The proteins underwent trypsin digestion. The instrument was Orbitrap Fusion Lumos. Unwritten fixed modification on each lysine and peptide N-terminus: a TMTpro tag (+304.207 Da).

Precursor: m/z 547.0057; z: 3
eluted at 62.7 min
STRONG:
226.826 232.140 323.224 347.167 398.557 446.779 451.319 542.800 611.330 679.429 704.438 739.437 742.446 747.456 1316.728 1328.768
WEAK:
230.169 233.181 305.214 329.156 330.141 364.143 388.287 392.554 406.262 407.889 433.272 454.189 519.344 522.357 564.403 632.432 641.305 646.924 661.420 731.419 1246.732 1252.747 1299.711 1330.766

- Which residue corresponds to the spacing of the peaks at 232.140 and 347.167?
  Observed 115.027, residue mass 115.027, matched to asparagine (N) with deamidation.

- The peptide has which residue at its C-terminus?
  Arginine (R).

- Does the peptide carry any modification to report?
  Yes. To be listed: deamidation on N7.

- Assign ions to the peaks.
  232.140 y2 +GR | 347.167 y3 +N[+0.9840] | 446.779 y5++ +LK | 406.262 b1 +T | 519.344 b2 +L | 632.432 b3 +I | 747.456 b4 +D | 646.924 b6++ +LK | 704.438 b7++ +N[+0.9840] | 329.156 y3-H2O | 330.141 y3-NH3 | 661.420 DLK internal | 305.214 cleaved tag

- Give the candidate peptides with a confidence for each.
  TLIDLKN[+0.9840]GR
Probability: 0.99

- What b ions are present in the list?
  b1, b2, b3, b4, b6 and b7.

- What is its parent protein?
  DNA-directed RNA polymerase subunit beta (rpoB, Q6MJ09), residues 454 to 462.

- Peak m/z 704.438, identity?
  Ion: b7++. m/z: 704.438. Corresponds to the first 7 residues (TLIDLKN), charge 2+.

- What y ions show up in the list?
  y2, y3 and y5.